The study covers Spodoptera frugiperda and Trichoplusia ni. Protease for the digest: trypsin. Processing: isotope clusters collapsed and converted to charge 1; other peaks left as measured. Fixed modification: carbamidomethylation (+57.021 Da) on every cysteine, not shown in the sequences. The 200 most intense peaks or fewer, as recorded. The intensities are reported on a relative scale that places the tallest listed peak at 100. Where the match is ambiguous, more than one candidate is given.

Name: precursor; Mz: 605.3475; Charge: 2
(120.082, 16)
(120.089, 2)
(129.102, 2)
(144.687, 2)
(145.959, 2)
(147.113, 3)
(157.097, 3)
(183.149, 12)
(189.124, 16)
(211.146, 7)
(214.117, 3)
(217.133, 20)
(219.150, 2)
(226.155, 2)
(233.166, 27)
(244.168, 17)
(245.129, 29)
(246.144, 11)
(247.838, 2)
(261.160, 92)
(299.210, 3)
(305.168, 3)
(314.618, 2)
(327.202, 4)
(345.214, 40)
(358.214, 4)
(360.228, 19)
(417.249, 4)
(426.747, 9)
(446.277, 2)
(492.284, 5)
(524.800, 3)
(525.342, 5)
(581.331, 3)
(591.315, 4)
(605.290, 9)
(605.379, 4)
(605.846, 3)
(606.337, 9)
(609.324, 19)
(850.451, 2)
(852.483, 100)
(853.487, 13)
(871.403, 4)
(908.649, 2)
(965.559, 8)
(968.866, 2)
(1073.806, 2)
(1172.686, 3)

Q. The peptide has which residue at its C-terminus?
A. Residue: lysine (K).

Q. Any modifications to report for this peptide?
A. No, none to report.

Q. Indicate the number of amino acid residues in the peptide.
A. 11 amino acid residues.

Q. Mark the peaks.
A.
| m/z | ion |
|---|---|
| 852.483 | y8 |
| 245.129 | b2 |
| 217.133 | a2 |
| 609.324 | int PTEPAL |
| 244.168 | y2 |
| 120.082 | F immonium |
| 853.487 | y8 isotope |
| 183.149 | int PI-CO |
| 426.747 | y8 2+ |
| 965.559 | y9 |
| 211.146 | int PI |
| 525.342 | y5 |
| 358.214 | b3 |
| 147.113 | y1 |
| 226.155 | y2-H2O |
| 129.102 | y1-H2O |

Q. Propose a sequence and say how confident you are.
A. {"FPIPTEPALPK": 0.99}

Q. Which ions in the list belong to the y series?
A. y1, y2, y5, y8 and y9.

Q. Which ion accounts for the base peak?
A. It is y8 at m/z 852.483: the last 8 residues (PTEPALPK), charge 1+.

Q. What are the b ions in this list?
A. b2 and b3.

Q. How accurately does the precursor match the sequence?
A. Calculation gives m/z 605.3475, hence an error of -0.1 ppm.